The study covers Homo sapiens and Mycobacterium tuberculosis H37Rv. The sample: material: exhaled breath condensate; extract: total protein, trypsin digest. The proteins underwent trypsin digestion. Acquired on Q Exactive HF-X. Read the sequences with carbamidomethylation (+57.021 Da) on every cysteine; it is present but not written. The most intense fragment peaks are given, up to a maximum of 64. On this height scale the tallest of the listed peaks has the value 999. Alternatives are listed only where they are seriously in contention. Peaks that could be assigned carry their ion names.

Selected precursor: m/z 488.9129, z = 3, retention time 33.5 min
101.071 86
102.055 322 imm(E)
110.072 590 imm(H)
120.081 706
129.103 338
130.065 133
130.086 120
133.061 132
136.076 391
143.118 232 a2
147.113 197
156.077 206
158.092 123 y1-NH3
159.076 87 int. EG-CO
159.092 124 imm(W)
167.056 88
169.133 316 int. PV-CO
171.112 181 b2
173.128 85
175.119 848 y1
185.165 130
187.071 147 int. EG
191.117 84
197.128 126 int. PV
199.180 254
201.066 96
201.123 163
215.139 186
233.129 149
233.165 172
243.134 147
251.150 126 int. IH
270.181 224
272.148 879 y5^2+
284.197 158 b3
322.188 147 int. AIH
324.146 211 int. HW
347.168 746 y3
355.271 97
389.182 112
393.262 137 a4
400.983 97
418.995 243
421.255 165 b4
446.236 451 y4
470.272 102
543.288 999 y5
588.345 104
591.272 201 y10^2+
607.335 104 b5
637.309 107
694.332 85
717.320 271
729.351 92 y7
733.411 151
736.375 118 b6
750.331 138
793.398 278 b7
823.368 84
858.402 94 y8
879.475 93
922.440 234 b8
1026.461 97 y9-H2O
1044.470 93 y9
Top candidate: VAIHWEGEPVGDR
Probability correct: 0.99
Other possibilities: nothing close
PTMs: none
Cleavages seen: 10 of 12
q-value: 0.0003
Protein: Acetyl-coenzyme A synthetase (acsA, P9WQD1)
Position in protein: 92-104
Measured neutral mass: 1463.717 Da
Residues whose order the peaks leave open: V1-A2, G11-D12